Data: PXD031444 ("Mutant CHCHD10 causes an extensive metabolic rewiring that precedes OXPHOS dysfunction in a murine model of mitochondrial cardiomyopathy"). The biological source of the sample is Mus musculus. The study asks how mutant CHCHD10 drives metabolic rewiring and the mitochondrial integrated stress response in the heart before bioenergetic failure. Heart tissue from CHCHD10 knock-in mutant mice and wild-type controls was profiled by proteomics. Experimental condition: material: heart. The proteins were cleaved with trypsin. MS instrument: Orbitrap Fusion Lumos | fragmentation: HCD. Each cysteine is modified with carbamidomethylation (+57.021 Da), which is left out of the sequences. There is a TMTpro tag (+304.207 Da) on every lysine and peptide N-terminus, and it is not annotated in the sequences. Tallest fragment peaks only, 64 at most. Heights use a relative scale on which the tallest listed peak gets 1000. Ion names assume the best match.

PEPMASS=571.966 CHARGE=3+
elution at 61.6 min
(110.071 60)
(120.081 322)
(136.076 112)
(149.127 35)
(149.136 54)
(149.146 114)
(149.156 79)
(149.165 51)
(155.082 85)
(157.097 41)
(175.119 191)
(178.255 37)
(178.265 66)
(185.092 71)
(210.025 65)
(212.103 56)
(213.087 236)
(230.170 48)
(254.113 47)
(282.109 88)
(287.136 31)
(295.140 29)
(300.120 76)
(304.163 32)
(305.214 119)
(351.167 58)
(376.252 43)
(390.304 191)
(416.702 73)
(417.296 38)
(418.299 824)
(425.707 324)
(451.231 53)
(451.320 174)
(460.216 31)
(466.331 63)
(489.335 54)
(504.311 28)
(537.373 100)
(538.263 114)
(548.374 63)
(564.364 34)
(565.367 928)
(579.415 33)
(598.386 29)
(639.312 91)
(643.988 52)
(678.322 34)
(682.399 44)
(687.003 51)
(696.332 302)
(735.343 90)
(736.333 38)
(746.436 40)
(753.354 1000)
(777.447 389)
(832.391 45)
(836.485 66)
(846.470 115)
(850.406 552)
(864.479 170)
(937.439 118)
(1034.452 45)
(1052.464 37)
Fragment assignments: imm. F 120.081; int. PG 155.082; int. SP-CO 157.097; y1 175.119; int. SP 185.092; int. PGG 212.103; int. PD 213.087; int. PDS-H2O 282.109; y2-NH3 287.136; int. PDS 300.120; y2 304.163; intact tag 305.214; a1 390.304; y8-H2O++ 416.702; b1 418.299; y8++ 425.707; y3 451.231; y9-H2O++ 460.216; a2 537.373; y4 538.263; b2 565.367; y5 639.312; y6-H2O 678.322; y6 696.332; y7-H2O 735.343; y7-NH3 736.333; y7 753.354; b4 777.447; y8-H2O 832.391; a5 836.485; b5-H2O 846.470; y8 850.406; b5 864.479; y9 937.439; y10-H2O 1034.452; y10 1052.464
Putative peptide: IFPDSPGGTSFER, probability 0.99
Calculated monoisotopic mass: 1712.8694 Da; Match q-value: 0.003; Organism: Mus musculus; Precursor neutral mass: 1712.876 Da; Peptide ends: one end was not made by the enzyme; Order not fixed by the main ion series: none